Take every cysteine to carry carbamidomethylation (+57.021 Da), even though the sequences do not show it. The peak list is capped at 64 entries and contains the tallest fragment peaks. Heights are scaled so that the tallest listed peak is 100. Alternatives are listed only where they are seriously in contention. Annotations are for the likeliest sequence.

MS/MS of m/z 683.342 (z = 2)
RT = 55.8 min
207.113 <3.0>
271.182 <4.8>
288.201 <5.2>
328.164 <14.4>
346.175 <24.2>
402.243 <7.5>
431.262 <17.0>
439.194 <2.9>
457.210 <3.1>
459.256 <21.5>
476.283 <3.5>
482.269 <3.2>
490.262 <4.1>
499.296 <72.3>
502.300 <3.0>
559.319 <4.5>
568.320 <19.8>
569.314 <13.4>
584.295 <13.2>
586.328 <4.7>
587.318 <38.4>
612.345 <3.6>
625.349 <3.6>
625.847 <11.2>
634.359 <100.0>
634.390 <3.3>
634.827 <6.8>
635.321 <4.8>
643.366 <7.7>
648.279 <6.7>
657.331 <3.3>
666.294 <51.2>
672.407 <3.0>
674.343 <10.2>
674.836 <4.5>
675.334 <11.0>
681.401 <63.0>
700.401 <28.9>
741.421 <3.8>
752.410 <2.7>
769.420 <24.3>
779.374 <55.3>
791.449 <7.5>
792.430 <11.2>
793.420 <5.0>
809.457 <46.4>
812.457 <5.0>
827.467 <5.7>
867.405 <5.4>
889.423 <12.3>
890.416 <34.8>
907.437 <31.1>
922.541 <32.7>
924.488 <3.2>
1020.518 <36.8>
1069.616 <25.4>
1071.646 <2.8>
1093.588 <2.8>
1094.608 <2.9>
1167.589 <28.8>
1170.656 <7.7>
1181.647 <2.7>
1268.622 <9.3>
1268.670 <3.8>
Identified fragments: 288.201 (y2), 402.243 (y4), 499.296 (y5), 666.294 (y6), 779.374 (y7), 907.437 (y8), 1020.518 (y9), 1167.589 (y10), 584.295 (y10 2+), 1268.622 (y11), 634.827 (y11 2+), 346.175 (b3), 459.256 (b4), 587.318 (b5), 700.401 (b6), 867.405 (b7), 482.269 (y5-NH3), 568.320 (y6-H3PO4), 648.279 (y6-H2O), 681.401 (y7-H3PO4), 809.457 (y8-H3PO4), 889.423 (y8-H2O), 890.416 (y8-NH3), 922.541 (y9-H3PO4), 1069.616 (y10-H3PO4), 1170.656 (y11-H3PO4), 328.164 (b3-H2O), 569.314 (b5-H2O), 769.420 (b7-H3PO4), 1093.588 (b11-H3PO4), 431.262 (a4), 559.319 (a5), 672.407 (a6), 634.359 (parent-H3PO4 2+), 674.343 (parent-H2O 2+), 674.836 (parent-NH3 2+), 490.262 (internal TFLQ), 502.300 (internal FLQL)
Ranking: {"PTFLQLS(+79.97)PGGLR": "99%"}
Share of listed intensity explained: 88%
Protein: Protein phosphatase 1J (PPM1J, Q5JR12)
Neutral mass: 1364.669 Da
Stretches of unproven order: L11-R12

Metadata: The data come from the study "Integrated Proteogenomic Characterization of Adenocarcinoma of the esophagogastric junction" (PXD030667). Sampled organism(s): Homo sapiens. Proteins were proteolysed with trypsin. The instrument was autoflex.